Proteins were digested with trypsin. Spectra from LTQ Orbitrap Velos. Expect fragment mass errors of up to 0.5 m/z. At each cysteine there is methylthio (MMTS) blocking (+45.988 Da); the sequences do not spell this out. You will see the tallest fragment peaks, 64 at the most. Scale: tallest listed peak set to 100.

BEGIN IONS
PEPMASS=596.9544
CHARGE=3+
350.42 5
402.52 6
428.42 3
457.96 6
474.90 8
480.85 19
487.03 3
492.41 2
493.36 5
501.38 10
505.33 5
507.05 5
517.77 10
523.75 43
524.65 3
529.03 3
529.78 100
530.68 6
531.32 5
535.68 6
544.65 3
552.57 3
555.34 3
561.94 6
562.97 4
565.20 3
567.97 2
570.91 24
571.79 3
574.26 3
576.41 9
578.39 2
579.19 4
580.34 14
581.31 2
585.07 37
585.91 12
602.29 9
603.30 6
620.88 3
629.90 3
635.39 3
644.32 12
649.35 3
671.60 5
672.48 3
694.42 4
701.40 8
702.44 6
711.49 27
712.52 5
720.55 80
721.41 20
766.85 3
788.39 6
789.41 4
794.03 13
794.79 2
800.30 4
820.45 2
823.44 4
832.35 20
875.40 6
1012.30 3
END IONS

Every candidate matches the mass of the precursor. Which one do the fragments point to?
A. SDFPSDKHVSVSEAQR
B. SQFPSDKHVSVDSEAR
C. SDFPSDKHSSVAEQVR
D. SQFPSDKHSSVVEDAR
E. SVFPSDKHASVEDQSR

C = SDFPSDKHSSVAEQVR. Tally of matched b and y ions: 10 for A, 0 for B, 19 for C, 0 for D and 5 for E.

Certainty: confident, 99%
Fragment ions: y13^3 480.85 | b9^2 501.38 | y14-H2O^3 523.75 | y14^3 529.78 | y4 531.32 | y10^2 570.91 | y5 602.29 | b6 649.35 | y6 701.40 | y13-H2O^2 711.49 | y13^2 720.55 | y7 788.39 | y7 M+1 789.41 | y14^2 794.03 | y8 875.40